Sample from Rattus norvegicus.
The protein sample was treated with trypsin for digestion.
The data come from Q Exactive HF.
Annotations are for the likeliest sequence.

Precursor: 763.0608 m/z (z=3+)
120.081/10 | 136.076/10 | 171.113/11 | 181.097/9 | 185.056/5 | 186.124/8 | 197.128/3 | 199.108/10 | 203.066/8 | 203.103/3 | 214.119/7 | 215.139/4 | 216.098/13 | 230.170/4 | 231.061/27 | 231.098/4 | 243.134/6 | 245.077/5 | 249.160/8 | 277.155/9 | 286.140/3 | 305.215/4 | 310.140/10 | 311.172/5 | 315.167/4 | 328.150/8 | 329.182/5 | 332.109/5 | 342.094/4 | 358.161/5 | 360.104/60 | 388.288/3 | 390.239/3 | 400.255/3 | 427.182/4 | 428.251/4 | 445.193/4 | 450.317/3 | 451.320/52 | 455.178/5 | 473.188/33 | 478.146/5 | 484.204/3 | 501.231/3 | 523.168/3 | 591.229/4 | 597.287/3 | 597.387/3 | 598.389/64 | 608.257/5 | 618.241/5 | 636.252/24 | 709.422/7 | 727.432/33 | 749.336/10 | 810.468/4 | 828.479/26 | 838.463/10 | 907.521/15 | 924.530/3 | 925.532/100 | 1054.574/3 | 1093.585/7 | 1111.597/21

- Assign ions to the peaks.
  451.320 → y1 +K(tmtpro)
598.389 → y2 +F
727.432 → y3 +E
828.479 → y4 +T
925.532 → y5 +P
1054.574 → y6 +E
1111.597 → y7 +G
231.061 → b2 +DD
360.104 → b3 +E
473.188 → b4 +L
636.252 → b5 +Y
749.336 → b6 +I
709.422 → y3-H2O
810.468 → y4-H2O
907.521 → y5-H2O
1093.585 → y7-H2O
342.094 → b3-H2O
455.178 → b4-H2O
618.241 → b5-H2O
203.066 → a2
332.109 → a3
445.193 → a4
608.257 → a5
171.113 → int. PT-CO
181.097 → int. PT-H2O
186.124 → int. NV-CO
197.128 → int. LT-H2O
199.108 → int. PT
203.103 → int. TE-CO
214.119 → int. NV
215.139 → int. LT
216.098 → int. TN
231.098 → int. TE
243.134 → int. EL
245.077 → int. DE
249.160 → int. LY-CO
277.155 → int. LY
286.140 → int. VGE
310.140 → int. EPT-H2O
311.172 → int. LTN-H2O
315.167 → int. TNV
328.150 → int. EPT
329.182 → int. LTN
358.161 → int. DEL
390.239 → int. LYI
428.251 → int. LTNV
120.081 → imm F
136.076 → imm Y
305.215 → cleaved tag

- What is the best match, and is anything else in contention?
  DDELYILTNVGEPTEFK(tmtpro) [99%]

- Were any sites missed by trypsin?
  There are none.